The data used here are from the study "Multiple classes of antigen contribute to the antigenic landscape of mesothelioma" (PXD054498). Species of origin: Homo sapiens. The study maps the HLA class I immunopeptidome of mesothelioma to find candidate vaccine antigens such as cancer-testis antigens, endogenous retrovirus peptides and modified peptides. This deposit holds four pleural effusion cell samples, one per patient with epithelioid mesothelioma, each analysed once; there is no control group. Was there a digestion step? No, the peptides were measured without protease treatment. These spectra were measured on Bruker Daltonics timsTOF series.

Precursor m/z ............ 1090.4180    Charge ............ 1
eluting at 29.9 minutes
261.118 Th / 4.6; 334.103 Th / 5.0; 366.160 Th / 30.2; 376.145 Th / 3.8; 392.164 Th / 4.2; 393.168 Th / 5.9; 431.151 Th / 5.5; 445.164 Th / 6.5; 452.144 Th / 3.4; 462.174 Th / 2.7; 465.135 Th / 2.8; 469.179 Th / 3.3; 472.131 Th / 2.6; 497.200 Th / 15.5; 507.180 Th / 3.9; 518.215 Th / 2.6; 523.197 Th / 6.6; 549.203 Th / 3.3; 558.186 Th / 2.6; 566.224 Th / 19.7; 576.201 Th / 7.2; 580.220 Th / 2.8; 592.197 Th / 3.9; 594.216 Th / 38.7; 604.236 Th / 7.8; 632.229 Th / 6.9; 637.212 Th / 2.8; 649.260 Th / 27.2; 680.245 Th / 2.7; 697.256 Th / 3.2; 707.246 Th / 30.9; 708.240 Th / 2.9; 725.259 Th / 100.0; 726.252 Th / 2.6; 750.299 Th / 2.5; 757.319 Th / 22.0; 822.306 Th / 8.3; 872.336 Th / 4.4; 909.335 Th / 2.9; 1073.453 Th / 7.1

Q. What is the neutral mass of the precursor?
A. The m/z less the proton mass (1.00728), all multiplied by 1, is 1089.411 Da.

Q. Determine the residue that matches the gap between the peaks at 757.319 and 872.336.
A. Observed difference: 115.017. Matching residue: aspartate (D). Residue mass: 115.027.

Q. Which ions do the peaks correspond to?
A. y3 = 366.160 | y4 = 497.200 | y6 = 757.319 | y7 = 872.336 | b3 = 334.103 | b4 = 431.151 | b5 = 594.216 | b6 = 725.259 | b7 = 822.306 | b8 = 909.335 | b5-H2O = 576.201 | b6-H2O = 707.246 | a5 = 566.224 | a6 = 697.256 | PY internal = 261.118 | DPY internal = 376.145 | PYM internal = 392.164 | DPYM internal = 507.180 | b6-H2O iso1 = 708.240 | b6 iso1 = 726.252

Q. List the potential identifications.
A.
* MSDPYMPSY (99%)

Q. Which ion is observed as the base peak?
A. m/z 725.259 = b6; the first 6 residues (MSDPYM), charge 1+.